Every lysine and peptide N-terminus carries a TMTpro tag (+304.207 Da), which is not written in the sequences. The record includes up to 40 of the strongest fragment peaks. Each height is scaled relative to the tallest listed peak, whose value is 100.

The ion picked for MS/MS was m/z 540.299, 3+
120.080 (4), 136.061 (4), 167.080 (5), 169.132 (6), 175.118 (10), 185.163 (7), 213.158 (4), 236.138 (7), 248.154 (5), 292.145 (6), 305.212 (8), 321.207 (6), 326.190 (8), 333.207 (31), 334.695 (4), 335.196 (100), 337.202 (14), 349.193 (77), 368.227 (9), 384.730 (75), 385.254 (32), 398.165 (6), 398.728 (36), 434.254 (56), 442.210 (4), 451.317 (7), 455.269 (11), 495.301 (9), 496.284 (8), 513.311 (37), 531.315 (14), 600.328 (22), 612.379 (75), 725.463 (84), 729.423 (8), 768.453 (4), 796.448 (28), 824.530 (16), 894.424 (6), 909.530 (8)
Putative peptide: EPS[+79.9663]PVLVQPLR, very strong
Modified residues: phosphorylation on S3 | Monoisotopic mass: 1617.8816 Da | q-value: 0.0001 | Residues whose order the peaks leave open: P2-P4, P9-L10
Explained peaks: [(175.12, "y1"), (385.25, "y3"), (513.31, "y4"), (612.38, "y5"), (725.46, "y6"), (824.53, "y7"), (434.25, "b1"), (894.42, "b5"), (368.23, "y3-NH3"), (495.30, "y4-H2O"), (496.28, "y4-NH3"), (600.33, "b3-H3PO4"), (796.45, "b5-H3PO4"), (909.53, "b6-H3PO4"), (185.16, "internal VL-CO"), (213.16, "internal VL"), (305.21, "tag ion")]

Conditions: Conditions of this sample: fraction: 7. Cleavage enzyme: trypsin. Precursors were fragmented using HCD.